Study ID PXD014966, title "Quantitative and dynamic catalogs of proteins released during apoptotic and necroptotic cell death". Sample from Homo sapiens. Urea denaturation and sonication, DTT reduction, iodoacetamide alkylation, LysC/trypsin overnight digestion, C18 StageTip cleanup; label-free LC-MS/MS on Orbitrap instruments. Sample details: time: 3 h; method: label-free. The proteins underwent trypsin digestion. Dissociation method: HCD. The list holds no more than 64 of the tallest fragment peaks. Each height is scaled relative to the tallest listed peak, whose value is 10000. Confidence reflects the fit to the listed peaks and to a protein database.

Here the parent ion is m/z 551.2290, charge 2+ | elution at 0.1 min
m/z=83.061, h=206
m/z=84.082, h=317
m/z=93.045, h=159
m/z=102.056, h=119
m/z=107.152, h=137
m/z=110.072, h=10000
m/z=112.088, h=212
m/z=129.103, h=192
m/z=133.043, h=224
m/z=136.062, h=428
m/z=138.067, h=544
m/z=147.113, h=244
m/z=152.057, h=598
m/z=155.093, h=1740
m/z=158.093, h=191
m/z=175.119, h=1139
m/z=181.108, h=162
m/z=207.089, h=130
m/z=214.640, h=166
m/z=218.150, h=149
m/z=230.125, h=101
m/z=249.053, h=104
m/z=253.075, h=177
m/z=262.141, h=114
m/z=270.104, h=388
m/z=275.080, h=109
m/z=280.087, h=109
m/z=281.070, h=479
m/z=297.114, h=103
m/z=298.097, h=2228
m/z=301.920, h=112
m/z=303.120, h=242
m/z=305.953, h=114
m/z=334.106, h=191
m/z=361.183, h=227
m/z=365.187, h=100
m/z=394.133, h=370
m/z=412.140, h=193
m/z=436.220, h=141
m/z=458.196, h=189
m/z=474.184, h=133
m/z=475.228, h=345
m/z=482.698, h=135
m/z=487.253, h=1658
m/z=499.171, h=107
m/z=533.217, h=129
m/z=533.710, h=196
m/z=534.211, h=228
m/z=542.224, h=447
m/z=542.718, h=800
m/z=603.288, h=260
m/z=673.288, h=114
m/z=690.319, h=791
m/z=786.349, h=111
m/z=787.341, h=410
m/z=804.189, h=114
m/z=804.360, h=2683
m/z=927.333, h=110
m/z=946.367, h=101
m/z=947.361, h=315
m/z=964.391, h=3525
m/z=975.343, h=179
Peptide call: HC[Carbamidomethyl]NSQNGER
Reliability: 99%
Formula: C40H64N18O17S
Calculated mass: 1100.4418 Da
Explained intensity: 73%
Bonds covered: 7 of 8
Protein's organism: Homo sapiens
Neutral mass: 1100.443 Da
Order not shown by the fragments: G7-E8
Labelled peaks: 102.056 = Imm-E | 110.072 = Imm-H | 112.088 = Imm-R-NH3 | 133.043 = Imm-C(cam) | 158.093 = y1-NH3 | 175.119 = y1 | 270.104 = a2 | 275.080 = internal-C[Carbamidomethyl]N | 280.087 = b2-H2O | 298.097 = b2 | 361.183 = y3 | 394.133 = b3-H2O | 412.140 = b3 | 458.196 = y4-NH3 | 474.184 = y8-NH3²⁺ | 475.228 = y4 | 482.698 = y8²⁺ | 499.171 = b4 | 542.224 = precursor-H2O²⁺ | 542.718 = precursor-NH3²⁺ | 603.288 = y5 | 673.288 = y6-NH3 | 690.319 = y6 | 786.349 = y7-H2O | 787.341 = y7-NH3 | 804.360 = y7 | 927.333 = b8 | 947.361 = y8-NH3 | 964.391 = y8